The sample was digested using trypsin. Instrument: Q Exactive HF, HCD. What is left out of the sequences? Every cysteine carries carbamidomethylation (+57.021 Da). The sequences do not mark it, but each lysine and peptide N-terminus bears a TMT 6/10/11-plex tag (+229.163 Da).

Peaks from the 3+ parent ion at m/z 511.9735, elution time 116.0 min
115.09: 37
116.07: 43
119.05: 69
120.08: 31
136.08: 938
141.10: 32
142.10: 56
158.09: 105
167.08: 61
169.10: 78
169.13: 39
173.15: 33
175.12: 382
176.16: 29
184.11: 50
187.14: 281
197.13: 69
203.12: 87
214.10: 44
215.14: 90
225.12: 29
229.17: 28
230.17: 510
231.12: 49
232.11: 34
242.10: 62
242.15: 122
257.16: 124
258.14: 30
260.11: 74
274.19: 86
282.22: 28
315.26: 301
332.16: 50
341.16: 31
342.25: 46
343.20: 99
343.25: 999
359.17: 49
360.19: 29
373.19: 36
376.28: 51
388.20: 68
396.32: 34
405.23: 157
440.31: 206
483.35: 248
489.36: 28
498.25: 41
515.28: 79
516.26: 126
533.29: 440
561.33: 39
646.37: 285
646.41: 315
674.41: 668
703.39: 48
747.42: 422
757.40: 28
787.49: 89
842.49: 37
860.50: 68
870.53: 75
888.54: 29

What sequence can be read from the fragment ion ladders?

For the precursor at m/z 511.9735 in charge state 3+, the neutral mass is 1532.899 Da.

Beginning at water plus a proton (19.018), read the y ions from the C-terminus:
y1 175.12: +156.10 = R
y2 274.19: +99.07 = V
y3 405.23: +131.04 = M
y4 533.29: +128.06 = Q
y5 646.37: +113.08 = L/I
y6 747.42: +101.05 = T
y7 860.50: +113.08 = L/I
Going from the last y ion to the whole peptide (MH+): 673.41 = a stretch of undetermined residues

b ions in order from the N-terminus, measured from a proton (1.007):
b1 343.25: +342.24 = L/I with the terminal +229.16
b2 440.31: +97.06 = P
b4 674.41: +234.10 = a gap consistent with A + Y, or F + S, or H + P
b5 787.49: +113.08 = L/I
b6 888.54: +101.05 = T

Sequence with mass gaps: LP<234.10>LTLQMVR. L is written for L/I.

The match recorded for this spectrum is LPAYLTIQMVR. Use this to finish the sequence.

AY accounts for the 234.10 gap (calc. 234.100).
Peptide mass: 1532.895 Da (calculated).

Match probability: 99%
Explained peaks:
m/z 343.25: b_1
m/z 136.08: immonium Y
m/z 674.41: b_4
m/z 230.17: tag ion
m/z 533.29: y_4
m/z 747.42: y_6
m/z 175.12: y_1
m/z 646.41: a_4
m/z 315.26: a_1
m/z 646.37: y_5
m/z 187.14: int LT-CO
m/z 483.35: a_3
m/z 440.31: b_2
m/z 405.23: y_3
m/z 516.26: y_4-NH3
m/z 257.16: y_2-NH3
m/z 242.15: int IQ
m/z 158.09: y_1-NH3
m/z 343.20: int TIQ
m/z 215.14: int LT
m/z 787.49: b_5
m/z 203.12: int MV-CO
m/z 274.19: y_2
m/z 515.28: y_4-H2O
m/z 169.10: int PA
m/z 870.53: b_6-H2O
m/z 260.11: int QM
m/z 197.13: int LT-H2O
m/z 860.50: y_7
m/z 388.20: y_3-NH3
m/z 332.16: int PAY
m/z 231.12: int MV
m/z 359.17: int QMV
m/z 842.49: y_7-H2O
m/z 373.19: int IQM
m/z 232.11: int QM-CO
m/z 141.10: int PA-CO
m/z 888.54: b_6